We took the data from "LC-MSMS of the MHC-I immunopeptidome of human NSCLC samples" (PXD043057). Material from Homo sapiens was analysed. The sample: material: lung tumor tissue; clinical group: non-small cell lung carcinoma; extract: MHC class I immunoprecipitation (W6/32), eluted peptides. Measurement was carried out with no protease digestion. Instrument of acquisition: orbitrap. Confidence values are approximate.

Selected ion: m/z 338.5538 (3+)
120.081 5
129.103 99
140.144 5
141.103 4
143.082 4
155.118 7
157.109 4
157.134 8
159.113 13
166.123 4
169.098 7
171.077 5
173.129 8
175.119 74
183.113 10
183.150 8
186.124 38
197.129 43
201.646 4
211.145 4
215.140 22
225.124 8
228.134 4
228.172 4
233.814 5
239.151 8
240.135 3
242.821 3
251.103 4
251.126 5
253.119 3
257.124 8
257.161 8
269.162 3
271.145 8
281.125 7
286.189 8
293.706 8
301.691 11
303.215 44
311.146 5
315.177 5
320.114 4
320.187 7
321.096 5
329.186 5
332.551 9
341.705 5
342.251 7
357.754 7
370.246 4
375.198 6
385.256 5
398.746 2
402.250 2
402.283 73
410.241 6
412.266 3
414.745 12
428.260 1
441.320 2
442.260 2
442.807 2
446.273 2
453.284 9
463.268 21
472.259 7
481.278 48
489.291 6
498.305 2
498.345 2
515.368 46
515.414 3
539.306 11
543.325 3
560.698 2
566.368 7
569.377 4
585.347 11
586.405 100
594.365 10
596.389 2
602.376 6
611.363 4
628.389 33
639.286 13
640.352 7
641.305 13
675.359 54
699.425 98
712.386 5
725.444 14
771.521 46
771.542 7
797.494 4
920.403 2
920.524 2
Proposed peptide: ELGKAIVKR
Probability correct: 0.99
Mods: none | Precursor mass error: +0.3 ppm | Cleavages seen: 8 of 8 | Protein's organism: Homo sapiens | Measured neutral mass: 1012.640 Da | Order not fixed by the main ion series: none
Peak identities:
mz,ion
586.41,y5
175.12,y1
402.28,y3
481.28,b5-H2O
515.37,y4
771.52,y7
303.22,y2
186.12,int. GK
215.14,a2
594.37,b6-H2O
332.55,p-H2O+++
286.19,y2-NH3
257.16,int. GKA
293.71,y5++
225.12,b2-H2O
357.75,y6++
410.24,b4-H2O
385.26,y3-NH3
370.25,int. LGKA
201.65,y3++
228.17,int. VK
569.38,y5-NH3
157.11,y1-H2O
442.81,y8++
498.35,y4-NH3